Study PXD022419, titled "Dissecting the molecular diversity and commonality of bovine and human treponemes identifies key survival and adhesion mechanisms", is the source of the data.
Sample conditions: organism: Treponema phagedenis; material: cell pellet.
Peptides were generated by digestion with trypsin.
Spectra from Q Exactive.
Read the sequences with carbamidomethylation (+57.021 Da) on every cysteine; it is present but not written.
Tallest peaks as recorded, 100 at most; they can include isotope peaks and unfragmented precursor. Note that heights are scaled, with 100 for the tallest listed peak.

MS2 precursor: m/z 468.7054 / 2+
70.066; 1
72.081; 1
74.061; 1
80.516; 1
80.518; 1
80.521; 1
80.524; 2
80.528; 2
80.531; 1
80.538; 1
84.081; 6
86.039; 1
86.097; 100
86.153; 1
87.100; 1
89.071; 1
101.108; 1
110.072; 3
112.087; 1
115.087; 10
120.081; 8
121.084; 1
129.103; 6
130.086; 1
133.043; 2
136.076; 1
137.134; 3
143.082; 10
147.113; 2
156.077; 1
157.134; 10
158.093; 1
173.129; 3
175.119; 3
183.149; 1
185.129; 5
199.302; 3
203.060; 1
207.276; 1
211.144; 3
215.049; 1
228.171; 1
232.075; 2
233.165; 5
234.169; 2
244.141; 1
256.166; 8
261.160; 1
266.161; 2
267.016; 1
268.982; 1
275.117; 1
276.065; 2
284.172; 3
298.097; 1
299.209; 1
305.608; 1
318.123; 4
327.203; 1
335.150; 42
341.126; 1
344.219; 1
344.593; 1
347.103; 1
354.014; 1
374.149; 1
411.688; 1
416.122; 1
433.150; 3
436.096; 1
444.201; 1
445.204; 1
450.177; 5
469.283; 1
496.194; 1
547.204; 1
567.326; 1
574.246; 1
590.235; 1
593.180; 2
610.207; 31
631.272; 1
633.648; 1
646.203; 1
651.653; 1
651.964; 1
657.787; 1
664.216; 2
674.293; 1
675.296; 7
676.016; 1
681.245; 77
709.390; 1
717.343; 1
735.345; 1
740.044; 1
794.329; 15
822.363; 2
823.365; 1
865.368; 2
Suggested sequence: AAIACDCR [99%]
Precursor mass error: +1.0 ppm
Share of listed intensity explained: 78%
Backbone bonds with an ion: 7 of 7
Precursor neutral mass: 935.396 Da
What each peak is: immonium L/I = 86.10 | immonium L/I 13C = 87.10 | immonium R-NH3 = 112.09 | a2 = 115.09 | immonium C(cam) = 133.04 | b2 = 143.08 | AI-CO internal = 157.13 | y1-NH3 = 158.09 | y1 = 175.12 | AI internal = 185.13 | a3 = 228.17 | AC internal = 232.08 | b3 = 256.17 | CD internal = 276.07 | a4 = 299.21 | y4++ = 305.61 | y2-NH3 = 318.12 | b4 = 327.20 | y2 = 335.15 | y5++ = 341.13 | ACD internal = 347.10 | y3-NH3 = 433.15 | CDC internal = 436.10 | y3 = 450.18 | y4-NH3 = 593.18 | y4 = 610.21 | y5-NH3 = 664.22 | y5 = 681.25 | y6 = 794.33 | y7 = 865.37